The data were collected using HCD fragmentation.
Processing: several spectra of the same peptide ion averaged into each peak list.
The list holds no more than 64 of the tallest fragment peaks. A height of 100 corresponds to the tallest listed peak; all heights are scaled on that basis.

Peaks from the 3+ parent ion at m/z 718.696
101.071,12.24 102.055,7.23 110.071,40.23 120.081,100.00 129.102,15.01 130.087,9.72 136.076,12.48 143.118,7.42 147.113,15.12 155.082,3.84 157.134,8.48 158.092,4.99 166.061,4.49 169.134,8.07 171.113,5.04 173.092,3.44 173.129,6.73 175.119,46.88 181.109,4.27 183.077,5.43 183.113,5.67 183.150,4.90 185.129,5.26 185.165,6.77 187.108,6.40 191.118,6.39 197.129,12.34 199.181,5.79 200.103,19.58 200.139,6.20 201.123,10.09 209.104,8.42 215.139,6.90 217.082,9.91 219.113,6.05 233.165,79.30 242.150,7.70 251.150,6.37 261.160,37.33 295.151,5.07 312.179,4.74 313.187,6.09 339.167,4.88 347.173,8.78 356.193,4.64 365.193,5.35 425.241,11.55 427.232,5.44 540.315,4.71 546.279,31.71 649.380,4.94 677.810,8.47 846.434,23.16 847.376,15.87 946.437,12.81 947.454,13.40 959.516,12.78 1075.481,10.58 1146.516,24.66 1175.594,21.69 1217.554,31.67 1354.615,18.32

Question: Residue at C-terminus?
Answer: Arginine (R)

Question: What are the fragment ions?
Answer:
y1+ +R	175.119
y2+ +H	312.179
y4+ +SF	546.279
y7+ +EGD	847.376
y8+ +V	946.437
y9+ +E	1075.481
y10+ +A	1146.516
y11+ +A	1217.554
y12+ +H	1354.615
y12++	677.810
b2+ +IF	261.160
y1-NH3+	158.092
y2-NH3+	295.151
a2+	233.165
internal HA-CO	181.109
internal FA-CO	191.118
internal AQ	200.103
internal HA	209.104
internal FA	219.113
internal QL	242.150
internal LH	251.150
internal AQL	313.187
internal FAQ	347.173
internal QLN	356.193
internal NLH	365.193
internal AQLN	427.232
imm Q	101.071
imm E	102.055
imm H	110.071
imm F	120.081
y8+ iso1	947.454

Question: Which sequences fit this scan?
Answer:
1) IFAQLNLHAAEVEGDSFHR, confident, 99%

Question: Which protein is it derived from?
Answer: Probable phosphoribulokinase (prkB, P0AEX5), residues 28 to 46.